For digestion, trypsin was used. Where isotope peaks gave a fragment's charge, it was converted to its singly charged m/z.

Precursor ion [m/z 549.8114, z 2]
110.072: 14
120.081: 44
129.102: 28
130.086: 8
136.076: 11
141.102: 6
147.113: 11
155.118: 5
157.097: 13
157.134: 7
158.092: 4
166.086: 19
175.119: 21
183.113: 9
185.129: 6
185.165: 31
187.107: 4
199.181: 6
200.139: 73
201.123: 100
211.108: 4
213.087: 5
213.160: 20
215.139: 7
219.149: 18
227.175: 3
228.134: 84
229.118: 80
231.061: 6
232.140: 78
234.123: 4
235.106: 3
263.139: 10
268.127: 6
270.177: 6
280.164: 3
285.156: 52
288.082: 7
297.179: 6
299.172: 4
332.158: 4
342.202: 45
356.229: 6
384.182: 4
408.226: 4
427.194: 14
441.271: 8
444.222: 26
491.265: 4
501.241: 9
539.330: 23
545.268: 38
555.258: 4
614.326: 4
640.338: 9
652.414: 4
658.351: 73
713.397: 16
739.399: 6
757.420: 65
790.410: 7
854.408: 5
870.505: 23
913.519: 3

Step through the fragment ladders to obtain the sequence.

The precursor appears at m/z 549.8114 with charge 2+; its neutral mass is 1097.608 Da.

y ions in order from the C-terminus, measured from water plus a proton (19.018):
y1 175.119: +156.101 = R
y2 232.140: +57.021 = G
y4 444.222: +212.082 = perhaps D + P (order unknown)
y5 545.268: +101.046 = T
y6 658.351: +113.083 = L/I
y7 757.420: +99.069 = V
y8 870.505: +113.085 = L/I
Beyond the last y ion, up to the whole peptide (MH+): 228.11 = perhaps D + L/I, or E + V, or M + P (order unknown)

Reading the b ions from the N-terminus, with a proton (1.007) as the start:
b2 229.118: +228.111 = perhaps D + L/I, or E + V, or M + P (order unknown)
b3 342.202: +113.084 = L/I
b4 441.271: +99.069 = V

Together the steps give <gap 228.111>LVLT<gap 212.082>GR, with each open stretch written as its mass. L is written for L/I.

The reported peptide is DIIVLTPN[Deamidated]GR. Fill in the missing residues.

DI accounts for the 228.111 gap (calc. 228.111).
PN[Deamidated] accounts for the 212.082 gap (calc. 212.080).
Peptide mass: 1097.608 Da (calculated).

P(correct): 0.98
Fragment assignments:
175.119: y1
232.140: y2
444.222: y4
545.268: y5
658.351: y6
757.420: y7
870.505: y8
229.118: b2
342.202: b3
441.271: b4
158.092: y1-NH3
427.194: y4-NH3
640.338: y6-H2O
211.108: b2-H2O
201.123: a2
185.165: int. IV-CO
199.181: int. II-CO
213.087: int. PN[Deamidated]
213.160: int. IV
215.139: int. LT
227.175: int. II